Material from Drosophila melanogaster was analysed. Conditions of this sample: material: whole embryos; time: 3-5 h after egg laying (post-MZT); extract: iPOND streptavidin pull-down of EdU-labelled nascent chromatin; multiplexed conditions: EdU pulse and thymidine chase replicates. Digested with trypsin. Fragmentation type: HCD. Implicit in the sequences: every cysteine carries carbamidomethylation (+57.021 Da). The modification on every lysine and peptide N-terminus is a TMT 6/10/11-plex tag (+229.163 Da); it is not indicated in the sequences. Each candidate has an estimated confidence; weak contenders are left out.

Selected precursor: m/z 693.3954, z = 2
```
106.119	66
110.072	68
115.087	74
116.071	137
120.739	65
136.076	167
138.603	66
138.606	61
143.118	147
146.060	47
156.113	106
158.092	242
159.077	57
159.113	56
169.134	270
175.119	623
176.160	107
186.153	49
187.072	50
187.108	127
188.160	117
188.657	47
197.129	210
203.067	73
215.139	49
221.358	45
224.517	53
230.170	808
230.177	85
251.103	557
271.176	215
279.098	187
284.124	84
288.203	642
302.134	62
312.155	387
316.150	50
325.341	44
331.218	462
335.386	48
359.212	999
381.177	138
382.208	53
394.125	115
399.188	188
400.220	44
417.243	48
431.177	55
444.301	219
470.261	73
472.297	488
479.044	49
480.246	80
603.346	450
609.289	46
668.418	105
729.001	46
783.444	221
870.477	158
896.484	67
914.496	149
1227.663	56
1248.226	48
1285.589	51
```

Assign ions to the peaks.
175.119 → y1 +R
288.203 → y2 +I
417.243 → y3 +E
603.346 → y5 +SV
914.496 → y8 +PVD
359.212 → b1 +E
472.297 → b2 +I
668.418 → b4 +PV
783.444 → b5 +D
870.477 → b6 +S
158.092 → y1-NH3
271.176 → y2-NH3
400.220 → y3-NH3
896.484 → y8-H2O
331.218 → a1
444.301 → a2
159.113 → internal-SV-CO
169.134 → internal-PV-CO
187.108 → internal-SV
197.129 → internal-PV
203.067 → internal-DS
284.124 → internal-VDS-H2O
302.134 → internal-VDS
312.155 → internal-PVD
316.150 → internal-SVE
399.188 → internal-PVDS
431.177 → internal-DSVE
230.170 → intact tag

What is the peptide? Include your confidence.
EIPVDSVEIR (high, 99%)